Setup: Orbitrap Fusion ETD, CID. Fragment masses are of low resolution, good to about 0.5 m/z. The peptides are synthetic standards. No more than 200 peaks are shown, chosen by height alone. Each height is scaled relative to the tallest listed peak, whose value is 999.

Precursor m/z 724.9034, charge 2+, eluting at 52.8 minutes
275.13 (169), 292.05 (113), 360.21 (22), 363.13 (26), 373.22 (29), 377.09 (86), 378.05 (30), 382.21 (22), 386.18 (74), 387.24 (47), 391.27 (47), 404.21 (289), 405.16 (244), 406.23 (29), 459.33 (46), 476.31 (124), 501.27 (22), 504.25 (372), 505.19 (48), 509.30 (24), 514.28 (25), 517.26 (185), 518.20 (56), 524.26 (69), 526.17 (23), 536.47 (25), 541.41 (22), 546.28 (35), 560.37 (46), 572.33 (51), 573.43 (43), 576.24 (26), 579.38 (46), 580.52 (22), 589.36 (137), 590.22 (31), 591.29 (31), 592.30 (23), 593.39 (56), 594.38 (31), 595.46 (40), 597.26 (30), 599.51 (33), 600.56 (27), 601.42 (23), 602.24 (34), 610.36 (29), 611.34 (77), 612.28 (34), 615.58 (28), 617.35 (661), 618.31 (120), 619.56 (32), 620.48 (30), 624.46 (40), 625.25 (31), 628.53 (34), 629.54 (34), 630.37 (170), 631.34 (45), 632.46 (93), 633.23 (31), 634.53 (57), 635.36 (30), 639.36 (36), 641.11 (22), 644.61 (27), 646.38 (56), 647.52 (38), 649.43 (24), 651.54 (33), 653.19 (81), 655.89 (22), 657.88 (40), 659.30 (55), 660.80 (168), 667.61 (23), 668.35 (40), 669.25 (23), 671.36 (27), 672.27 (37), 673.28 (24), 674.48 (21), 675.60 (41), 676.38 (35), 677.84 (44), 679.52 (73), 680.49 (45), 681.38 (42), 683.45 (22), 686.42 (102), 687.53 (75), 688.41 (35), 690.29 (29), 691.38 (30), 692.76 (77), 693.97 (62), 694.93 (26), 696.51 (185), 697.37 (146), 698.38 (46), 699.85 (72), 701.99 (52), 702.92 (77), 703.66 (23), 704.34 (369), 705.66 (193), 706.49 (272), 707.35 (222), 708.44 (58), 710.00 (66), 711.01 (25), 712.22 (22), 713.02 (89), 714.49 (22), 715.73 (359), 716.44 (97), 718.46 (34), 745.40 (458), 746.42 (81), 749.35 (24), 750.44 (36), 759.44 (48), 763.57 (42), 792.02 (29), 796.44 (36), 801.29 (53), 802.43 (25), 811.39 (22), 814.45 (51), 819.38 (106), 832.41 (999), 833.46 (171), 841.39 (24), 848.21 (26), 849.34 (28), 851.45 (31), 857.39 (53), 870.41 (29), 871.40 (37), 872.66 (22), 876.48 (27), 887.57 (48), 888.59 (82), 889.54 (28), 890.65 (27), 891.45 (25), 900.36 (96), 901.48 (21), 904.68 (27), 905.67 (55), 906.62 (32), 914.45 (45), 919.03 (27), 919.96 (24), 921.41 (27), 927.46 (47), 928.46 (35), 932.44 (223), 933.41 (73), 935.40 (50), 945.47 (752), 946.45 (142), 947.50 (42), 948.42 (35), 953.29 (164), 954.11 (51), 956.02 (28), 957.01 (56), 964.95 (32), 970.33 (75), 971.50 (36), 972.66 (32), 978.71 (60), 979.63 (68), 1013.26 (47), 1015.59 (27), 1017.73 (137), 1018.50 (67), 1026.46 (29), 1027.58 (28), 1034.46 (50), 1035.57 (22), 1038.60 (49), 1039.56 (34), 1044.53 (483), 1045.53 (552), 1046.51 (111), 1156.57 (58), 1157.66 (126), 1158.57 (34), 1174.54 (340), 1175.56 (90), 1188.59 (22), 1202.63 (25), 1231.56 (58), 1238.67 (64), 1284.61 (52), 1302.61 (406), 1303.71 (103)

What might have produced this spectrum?
YIQVLSDLLEGAK
Posterior probability: 98%
Competing matches: n/a

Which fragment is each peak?
275.13 = y3 | 404.21 = y4 | 517.26 = y5 | 630.37 = y6 | 745.40 = y7 | 832.41 = y8 | 945.47 = y9 | 1044.53 = y10 | 405.16 = b3 | 504.25 = b4 | 617.35 = b5 | 704.34 = b6 | 819.38 = b7 | 932.44 = b8 | 1045.53 = b9 | 1174.54 = b10 | 1231.56 = b11 | 1302.61 = b12 | 927.46 = y9-18 | 686.42 = b6-18 | 914.45 = b8-18 | 1156.57 = b10-18 | 1157.66 = b10-17 | 1284.61 = b12-18 | 377.09 = a3 | 476.31 = a4 | 589.36 = a5 | 715.73 = precursor-18^2 | 406.23 = b3 M+1 | 505.19 = b4 M+1 | 518.20 = y5 M+1 | 618.31 = b5 M+1 | 631.34 = y6 M+1 | 746.42 = y7 M+1 | 833.46 = y8 M+1 | 933.41 = b8 M+1 | 946.45 = y9 M+1 | 1046.51 = b9 M+1 | 1158.57 = b10-17 M+1 | 1175.56 = b10 M+1 | 1303.71 = b12 M+1

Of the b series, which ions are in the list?
b3, b4, b5, b6, b7, b8, b9, b10, b11 and b12.